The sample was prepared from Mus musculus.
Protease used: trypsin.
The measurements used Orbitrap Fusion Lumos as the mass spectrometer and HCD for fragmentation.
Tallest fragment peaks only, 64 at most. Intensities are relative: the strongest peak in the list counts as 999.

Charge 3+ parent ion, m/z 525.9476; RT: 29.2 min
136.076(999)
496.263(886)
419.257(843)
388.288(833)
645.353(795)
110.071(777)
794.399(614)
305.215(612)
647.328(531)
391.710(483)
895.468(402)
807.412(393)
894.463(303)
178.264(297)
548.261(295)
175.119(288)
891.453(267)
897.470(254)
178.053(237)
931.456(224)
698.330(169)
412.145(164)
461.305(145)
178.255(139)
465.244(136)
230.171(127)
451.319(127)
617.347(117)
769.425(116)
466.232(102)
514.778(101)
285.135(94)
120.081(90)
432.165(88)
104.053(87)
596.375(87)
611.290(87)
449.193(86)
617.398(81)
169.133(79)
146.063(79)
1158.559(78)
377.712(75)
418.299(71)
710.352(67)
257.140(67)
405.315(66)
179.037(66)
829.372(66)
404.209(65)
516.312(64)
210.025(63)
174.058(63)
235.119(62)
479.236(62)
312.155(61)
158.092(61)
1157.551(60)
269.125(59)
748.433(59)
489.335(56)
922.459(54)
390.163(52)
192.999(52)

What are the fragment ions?
104.053 [imm. M]; 110.071 [imm. H]; 136.076 [imm. Y]; 146.063 [a1]; 158.092 [y1-NH3]; 174.058 [b1]; 175.119 [y1]; 305.215 [intact tag]; 312.155 [int(PVD)]; 404.209 [y7²⁺]; 479.236 [y4-NH3]; 496.263 [y4]; 611.290 [y5]; 710.352 [y6]; 769.425 [b3]; 807.412 [y7]

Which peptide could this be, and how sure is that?
[Acetyl]-MYK[TMTpro]PVDPHSR
Est. probability: 99%

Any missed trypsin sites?
The peptide contains none.

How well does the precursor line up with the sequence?
m/z calculated: 525.9473. Resulting error: +0.6 ppm.

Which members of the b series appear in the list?
b1 and b3.

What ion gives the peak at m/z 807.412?
Ion: y7. m/z: 807.412. Corresponds to the last 7 residues (PVDPHSR), charge 1+.